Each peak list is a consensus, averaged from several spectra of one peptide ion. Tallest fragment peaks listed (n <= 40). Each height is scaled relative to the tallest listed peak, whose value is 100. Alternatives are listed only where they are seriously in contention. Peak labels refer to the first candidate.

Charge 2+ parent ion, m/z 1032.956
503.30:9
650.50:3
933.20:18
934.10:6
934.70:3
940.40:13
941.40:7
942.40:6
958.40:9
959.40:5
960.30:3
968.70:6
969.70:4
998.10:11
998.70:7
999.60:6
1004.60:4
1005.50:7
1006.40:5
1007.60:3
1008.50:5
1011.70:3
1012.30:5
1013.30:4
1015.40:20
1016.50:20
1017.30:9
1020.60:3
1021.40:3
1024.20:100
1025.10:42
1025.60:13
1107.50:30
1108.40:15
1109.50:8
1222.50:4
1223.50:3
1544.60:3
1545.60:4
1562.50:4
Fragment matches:
503.30	y(4)
650.50	y(5) +F
1107.50	y(9)
1222.50	y(10) +D
933.20	y(15)++
968.70	y(16)++ +A
958.40	b(8)
1562.50	b(13)
940.40	b(8)-H2O
1544.60	b(13)-H2O
1545.60	b(13)-NH3
1024.20	precursor-H2O++
959.40	b(8) iso1
1108.40	y(9) iso1
1223.50	y(10) iso1
Best candidate: EAPFNHFDPSC(cam)LFPAC(cam)R [0.90]
Modifications: carbamidomethylation on C11 and carbamidomethylation on C16; Formula: C92H129N25O26S2; Backbone bonds with an ion: 6 of 16; Source protein: Carbonic anhydrase 3 (Ca3, P14141); Position in protein: 172-188; Order not shown by the fragments: P3-F7, P9-L12, P14-R17

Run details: The sample under study is from Rattus norvegicus. Fragmentation used: CID. Low-resolution MS/MS; allow 0.5 m/z on fragment masses.